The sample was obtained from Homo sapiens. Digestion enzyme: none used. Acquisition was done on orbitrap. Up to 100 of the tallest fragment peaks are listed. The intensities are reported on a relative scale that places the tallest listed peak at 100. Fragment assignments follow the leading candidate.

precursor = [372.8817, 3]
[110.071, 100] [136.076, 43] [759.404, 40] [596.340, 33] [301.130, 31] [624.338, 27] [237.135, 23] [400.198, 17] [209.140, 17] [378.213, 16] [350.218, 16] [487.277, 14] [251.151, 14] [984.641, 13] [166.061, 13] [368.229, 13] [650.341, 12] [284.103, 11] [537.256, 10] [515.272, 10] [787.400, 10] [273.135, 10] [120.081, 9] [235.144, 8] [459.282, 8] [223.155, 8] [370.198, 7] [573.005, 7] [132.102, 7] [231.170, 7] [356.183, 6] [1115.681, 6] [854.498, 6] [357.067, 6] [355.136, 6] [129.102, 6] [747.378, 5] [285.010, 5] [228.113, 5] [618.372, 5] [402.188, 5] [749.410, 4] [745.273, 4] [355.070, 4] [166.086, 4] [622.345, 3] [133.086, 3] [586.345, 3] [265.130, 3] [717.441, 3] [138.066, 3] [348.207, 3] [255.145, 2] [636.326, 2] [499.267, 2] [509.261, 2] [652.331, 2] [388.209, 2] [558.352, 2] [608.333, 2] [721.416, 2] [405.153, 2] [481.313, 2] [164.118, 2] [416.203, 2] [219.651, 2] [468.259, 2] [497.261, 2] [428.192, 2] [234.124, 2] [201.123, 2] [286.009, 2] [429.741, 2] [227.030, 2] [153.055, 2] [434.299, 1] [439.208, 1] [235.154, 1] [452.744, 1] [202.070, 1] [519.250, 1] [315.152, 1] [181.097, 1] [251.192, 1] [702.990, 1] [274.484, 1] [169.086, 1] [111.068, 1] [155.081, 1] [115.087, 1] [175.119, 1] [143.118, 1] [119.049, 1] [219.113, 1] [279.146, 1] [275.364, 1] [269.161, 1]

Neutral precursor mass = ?
Neutral mass: 1115.623 Da; formula: (m/z − 1.00728) × 3.

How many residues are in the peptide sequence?
The peptide has 9 residues.

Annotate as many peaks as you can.
132.102 = y1+ +L | 231.170 = y2+ +V | 368.229 = y3+ +H | 481.313 = y4+ +L | 618.372 = y5+ +H | 717.441 = y6+ +V | 854.498 = y7+ +H | 400.198 = b3+ +VYH | 499.267 = b4+ +V | 636.326 = b5+ +H | 749.410 = b6+ +L | 350.218 = y3-H2O+ | 235.144 = a2+ | 608.333 = a5+ | 721.416 = a6+ | 388.209 = internal-HLH | 487.277 = internal-HVHL | 537.256 = internal-YHVH | 110.071 = immonium H | 136.076 = immonium Y

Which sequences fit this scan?
* VYHVHLHVL (confident, 99%)

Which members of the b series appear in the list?
b3, b4, b5 and b6.